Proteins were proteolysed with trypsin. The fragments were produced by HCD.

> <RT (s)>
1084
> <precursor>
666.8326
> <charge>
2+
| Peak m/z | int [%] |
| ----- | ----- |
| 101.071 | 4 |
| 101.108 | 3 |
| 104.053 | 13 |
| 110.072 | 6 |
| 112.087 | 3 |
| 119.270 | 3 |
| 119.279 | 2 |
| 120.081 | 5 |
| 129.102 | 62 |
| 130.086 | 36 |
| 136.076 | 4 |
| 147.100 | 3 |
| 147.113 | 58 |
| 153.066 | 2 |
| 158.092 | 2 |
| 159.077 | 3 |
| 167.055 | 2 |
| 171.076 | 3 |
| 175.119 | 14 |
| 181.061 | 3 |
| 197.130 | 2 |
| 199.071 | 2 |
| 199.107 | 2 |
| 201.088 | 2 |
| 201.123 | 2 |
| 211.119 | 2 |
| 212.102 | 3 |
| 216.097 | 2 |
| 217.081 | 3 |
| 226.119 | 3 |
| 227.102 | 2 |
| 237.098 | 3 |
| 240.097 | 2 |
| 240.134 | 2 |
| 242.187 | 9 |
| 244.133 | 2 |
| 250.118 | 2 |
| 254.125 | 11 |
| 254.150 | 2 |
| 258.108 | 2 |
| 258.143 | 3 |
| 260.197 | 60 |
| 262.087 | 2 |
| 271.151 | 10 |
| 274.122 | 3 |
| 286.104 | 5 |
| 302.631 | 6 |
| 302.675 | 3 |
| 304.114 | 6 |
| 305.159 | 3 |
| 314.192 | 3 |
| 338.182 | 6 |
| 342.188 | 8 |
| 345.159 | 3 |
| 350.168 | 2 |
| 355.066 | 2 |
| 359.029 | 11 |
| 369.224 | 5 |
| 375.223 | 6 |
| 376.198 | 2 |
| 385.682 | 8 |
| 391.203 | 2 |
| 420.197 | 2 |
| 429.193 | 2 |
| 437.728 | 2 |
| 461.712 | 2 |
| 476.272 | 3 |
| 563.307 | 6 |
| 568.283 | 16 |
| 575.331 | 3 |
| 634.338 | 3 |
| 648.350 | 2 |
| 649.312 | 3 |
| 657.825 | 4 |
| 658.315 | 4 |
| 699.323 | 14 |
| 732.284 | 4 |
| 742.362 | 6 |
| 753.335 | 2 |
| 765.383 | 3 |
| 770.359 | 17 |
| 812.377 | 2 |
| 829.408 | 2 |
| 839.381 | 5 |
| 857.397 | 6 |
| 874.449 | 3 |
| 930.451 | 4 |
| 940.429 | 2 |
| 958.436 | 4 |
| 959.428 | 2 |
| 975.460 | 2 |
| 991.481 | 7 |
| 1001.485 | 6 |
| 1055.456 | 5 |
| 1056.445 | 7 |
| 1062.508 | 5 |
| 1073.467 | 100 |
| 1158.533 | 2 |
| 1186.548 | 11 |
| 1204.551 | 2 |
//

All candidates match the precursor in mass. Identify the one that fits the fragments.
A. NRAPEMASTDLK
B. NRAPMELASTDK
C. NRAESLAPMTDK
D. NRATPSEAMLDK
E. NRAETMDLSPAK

A fits best. Looking at matched b and y ions, we get 21 for A, 9 for B, 6 for C, 8 for D and 6 for E.

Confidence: 99%
Matched peaks: 101.108: imm K; 104.053: imm M; 112.087: imm R-NH3; 129.102: y1-H2O; 130.086: y1-NH3; 147.113: y1; 159.077: int. AS; 199.071: int. TD-H2O; 199.107: int. PE-CO; 217.081: int. TD; 227.102: int. PE; 242.187: y2-H2O; 254.125: b2-NH3; 260.197: y2; 271.151: b2; 286.104: int. STD-H2O; 304.114: int. STD; 314.192: a3; 342.188: b3; 350.168: b6 2+; 375.223: y3; 385.682: b7 2+; 420.197: b8-H2O 2+; 429.193: b8 2+; 476.272: y4; 563.307: y5; 568.283: b5; 634.338: y6; 657.825: prec-H2O 2+; 658.315: prec-NH3 2+; 699.323: b6; 742.362: a7; 753.335: b7-NH3; 765.383: y7; 770.359: b7; 839.381: b8-H2O; 857.397: b8; 930.451: a9; 940.429: b9-H2O; 958.436: b9; 991.481: y9; 1055.456: b10-H2O; 1056.445: b10-NH3; 1062.508: y10; 1073.467: b10; 1186.548: b11